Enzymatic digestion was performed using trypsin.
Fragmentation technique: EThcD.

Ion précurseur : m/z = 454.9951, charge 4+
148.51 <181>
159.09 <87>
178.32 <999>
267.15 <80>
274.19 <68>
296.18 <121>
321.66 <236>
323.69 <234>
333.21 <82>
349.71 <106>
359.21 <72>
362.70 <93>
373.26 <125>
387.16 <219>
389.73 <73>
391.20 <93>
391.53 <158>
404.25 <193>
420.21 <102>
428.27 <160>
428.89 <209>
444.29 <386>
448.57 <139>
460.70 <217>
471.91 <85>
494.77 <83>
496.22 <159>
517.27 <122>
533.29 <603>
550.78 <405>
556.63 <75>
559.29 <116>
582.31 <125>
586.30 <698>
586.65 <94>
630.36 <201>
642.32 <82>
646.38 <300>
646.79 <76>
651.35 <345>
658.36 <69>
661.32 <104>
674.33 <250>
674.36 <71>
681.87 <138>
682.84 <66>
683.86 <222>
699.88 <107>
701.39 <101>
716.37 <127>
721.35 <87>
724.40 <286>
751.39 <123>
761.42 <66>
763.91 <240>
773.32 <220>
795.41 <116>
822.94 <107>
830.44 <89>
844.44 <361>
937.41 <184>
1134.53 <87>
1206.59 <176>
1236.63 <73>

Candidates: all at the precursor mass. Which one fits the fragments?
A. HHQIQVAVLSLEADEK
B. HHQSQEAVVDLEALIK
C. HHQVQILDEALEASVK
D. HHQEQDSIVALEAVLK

Select C (HHQVQILDEALEASVK). Series b, y, c and z, matched ions: 7 for A, 4 for B, 25 for C and 4 for D.

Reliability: confident
Interpreted peaks: 333.21 -> y_3, 404.25 -> y_4, 533.29 -> y_5, 267.15 -> y_5 2+, 646.38 -> y_6, 323.69 -> y_6 2+, 359.21 -> y_7 2+, 658.36 -> y_12 2+, 517.27 -> z_5, 630.36 -> z_6, 701.39 -> z_7, 830.44 -> z_8, 699.88 -> z_13 2+, 763.91 -> z_14 2+, 550.78 -> b_9 2+, 586.30 -> b_10 2+, 391.20 -> b_10 3+, 428.89 -> b_11 3+, 471.91 -> b_12 3+, 420.21 -> c_3, 494.77 -> c_8 2+, 559.29 -> c_9 2+, 651.35 -> c_11 2+, 751.39 -> c_13 2+, 844.44 -> c_15 2+